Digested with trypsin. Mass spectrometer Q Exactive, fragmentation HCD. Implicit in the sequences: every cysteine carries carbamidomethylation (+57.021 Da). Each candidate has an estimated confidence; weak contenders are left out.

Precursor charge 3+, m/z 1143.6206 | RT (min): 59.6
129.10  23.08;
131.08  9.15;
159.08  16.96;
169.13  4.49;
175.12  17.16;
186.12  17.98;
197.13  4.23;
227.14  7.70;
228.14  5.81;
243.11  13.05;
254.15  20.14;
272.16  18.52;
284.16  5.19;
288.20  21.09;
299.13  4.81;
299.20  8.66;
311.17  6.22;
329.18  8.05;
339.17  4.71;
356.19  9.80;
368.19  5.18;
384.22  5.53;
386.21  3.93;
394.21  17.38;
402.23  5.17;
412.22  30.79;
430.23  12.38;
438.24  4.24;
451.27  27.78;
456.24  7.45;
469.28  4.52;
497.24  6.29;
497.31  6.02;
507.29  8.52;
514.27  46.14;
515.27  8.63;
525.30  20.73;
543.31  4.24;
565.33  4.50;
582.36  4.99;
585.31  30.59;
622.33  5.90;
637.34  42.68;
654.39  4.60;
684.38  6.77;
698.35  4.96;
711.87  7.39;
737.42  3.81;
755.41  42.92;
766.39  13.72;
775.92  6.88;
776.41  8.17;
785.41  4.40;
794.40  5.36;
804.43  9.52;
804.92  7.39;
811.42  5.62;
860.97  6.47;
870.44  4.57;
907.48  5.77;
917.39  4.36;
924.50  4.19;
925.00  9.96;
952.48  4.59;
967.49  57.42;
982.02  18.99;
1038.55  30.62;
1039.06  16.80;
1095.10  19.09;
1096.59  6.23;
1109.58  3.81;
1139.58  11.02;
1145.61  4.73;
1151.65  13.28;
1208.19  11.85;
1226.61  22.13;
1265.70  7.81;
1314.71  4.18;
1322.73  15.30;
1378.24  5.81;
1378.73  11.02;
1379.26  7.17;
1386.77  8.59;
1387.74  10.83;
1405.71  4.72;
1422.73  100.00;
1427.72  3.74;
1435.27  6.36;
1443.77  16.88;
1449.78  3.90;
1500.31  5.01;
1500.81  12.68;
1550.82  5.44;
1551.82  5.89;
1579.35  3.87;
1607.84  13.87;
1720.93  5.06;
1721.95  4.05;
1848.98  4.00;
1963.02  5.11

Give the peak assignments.
131.08 -> a2, 159.08 -> b2, 169.13 -> int(PV-CO), 175.12 -> y1, 186.12 -> int(GK), 197.13 -> int(PV), 228.14 -> int(LN), 243.11 -> int(NQ), 254.15 -> b3-H2O, 272.16 -> b3, 284.16 -> int(PVS), 299.20 -> int(LGK), 311.17 -> b4-H2O, 329.18 -> b4, 356.19 -> int(LNQ), 386.21 -> int(GTLN), 402.23 -> a5, 412.22 -> b5-H2O, 430.23 -> b5, 456.24 -> int(NDLL), 497.24 -> y4-NH3, 514.27 -> y4, 525.30 -> b6-H2O, 543.31 -> b6, 585.31 -> y5, 684.38 -> y6, 711.87 -> y14^2, 755.41 -> y7, 775.92 -> y15^2, 785.41 -> b8, 804.43 -> y16^2, 860.97 -> y17^2, 870.44 -> y8, 925.00 -> y19^2, 967.49 -> y9, 982.02 -> y20^2, 1095.10 -> y22^2, 1139.58 -> y11, 1151.65 -> y23^2, 1208.19 -> y24^2, 1226.61 -> y12, 1265.70 -> y25^2, 1322.73 -> y26^2, 1378.24 -> y27-NH3^2, 1378.73 -> y27-NH3^2 13C, 1386.77 -> y27^2, 1405.71 -> y14-NH3, 1422.73 -> y14, 1435.27 -> y28-NH3^2, 1443.77 -> y28^2, 1449.78 -> b14-NH3, 1500.31 -> y29^2, 1500.81 -> y29^2 13C, 1550.82 -> y15, 1551.82 -> y15 13C, 1579.35 -> y31^2, 1607.84 -> y16, 1720.93 -> y17, 1848.98 -> y19, 1963.02 -> y20

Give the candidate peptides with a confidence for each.
SALGTLNQNDLLLLNGALGKPVSTAPDAVAPQNR, 99%

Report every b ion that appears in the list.
b2, b3, b4, b5, b6 and b8.